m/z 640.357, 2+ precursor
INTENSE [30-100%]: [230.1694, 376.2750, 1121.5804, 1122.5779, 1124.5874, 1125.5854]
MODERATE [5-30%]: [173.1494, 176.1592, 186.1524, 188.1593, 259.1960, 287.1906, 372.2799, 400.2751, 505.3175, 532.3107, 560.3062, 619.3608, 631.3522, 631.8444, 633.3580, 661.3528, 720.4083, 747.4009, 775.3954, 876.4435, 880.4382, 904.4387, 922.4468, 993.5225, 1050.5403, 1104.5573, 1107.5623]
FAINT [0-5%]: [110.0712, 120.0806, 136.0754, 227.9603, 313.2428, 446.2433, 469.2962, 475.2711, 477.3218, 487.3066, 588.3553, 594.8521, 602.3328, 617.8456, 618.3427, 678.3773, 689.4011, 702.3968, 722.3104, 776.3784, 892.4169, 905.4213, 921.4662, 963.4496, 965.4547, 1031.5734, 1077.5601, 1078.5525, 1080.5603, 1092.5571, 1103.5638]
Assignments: y1 = 376.2750 | y2 = 505.3175 | y3 = 619.3608 | y4 = 720.4083 | y5 = 880.4382 | y6 = 993.5225 | b1 = 287.1906 | b2 = 400.2751 | b3 = 560.3062 | b4 = 661.3528 | b5 = 775.3954 | b6 = 904.4387 | y2-18 = 487.3066 | y3-17 = 602.3328 | y4-18 = 702.3968 | a1 = 259.1960 | a2 = 372.2799 | a3 = 532.3107 | a4 = 633.3580 | a5 = 747.4009 | a6 = 876.4435 | prec-18^2+ = 631.3522 | prec-17^2+ = 631.8444 | cleaved tag = 230.1694
Assignment: [TMT6plex]-GLC[Carbamidomethyl]TNEK[TMT6plex]
Posterior probability: 0.99
Modified residues: a TMT 6/10/11-plex tag on the N-terminus, carbamidomethylation on C3 and a TMT 6/10/11-plex tag on K7; Molecular formula: C48[13C]8H96N12[15N]2O17S; Calculated mass: 1278.7008 Da; Share of listed intensity explained: 49%; Backbone bonds with an ion: 6 of 6; Source protein: Imaginal disk growth factor 6 (Idgf6, Q23997); Protein positions: 433-439; Order taken from the database: none

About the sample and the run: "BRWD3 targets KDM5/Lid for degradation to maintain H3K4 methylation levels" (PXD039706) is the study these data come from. Source species: Drosophila melanogaster. Conditions of this sample: material: embryos; time: 18-24 h after egg laying; extract: anti-HA immunoprecipitation; mixed conditions: BRWD3-HA IP and Oregon-R control IP, 3 replicates each. The protease here was trypsin. Acquired on Orbitrap Fusion with HCD.